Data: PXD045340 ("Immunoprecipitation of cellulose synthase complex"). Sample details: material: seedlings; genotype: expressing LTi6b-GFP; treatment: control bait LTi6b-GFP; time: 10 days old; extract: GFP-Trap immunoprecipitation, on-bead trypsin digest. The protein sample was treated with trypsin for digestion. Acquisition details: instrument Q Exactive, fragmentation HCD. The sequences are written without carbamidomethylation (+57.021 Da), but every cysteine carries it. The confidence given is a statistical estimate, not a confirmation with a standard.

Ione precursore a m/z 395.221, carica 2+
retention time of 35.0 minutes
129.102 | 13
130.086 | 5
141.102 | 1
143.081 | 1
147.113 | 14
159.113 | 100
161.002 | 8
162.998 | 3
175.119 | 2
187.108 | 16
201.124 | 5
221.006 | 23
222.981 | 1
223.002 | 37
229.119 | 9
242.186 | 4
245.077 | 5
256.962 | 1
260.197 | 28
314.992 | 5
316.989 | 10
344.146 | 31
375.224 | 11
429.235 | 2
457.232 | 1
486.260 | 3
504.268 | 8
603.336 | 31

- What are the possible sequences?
  SVVEDLK
Confidence: 0.99
Lower-ranked matches: -

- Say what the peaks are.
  {"147.113": "y1", "260.197": "y2", "375.224": "y3", "504.268": "y4", "603.336": "y5", "187.108": "b2", "129.102": "y1-H2O", "130.086": "y1-NH3", "242.186": "y2-H2O", "486.260": "y4-H2O", "159.113": "a2", "201.124": "VE-CO internal", "229.119": "VE internal", "245.077": "ED internal", "344.146": "VED internal", "457.232": "VEDL internal"}

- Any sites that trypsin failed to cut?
  No missed sites.

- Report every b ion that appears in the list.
  b2.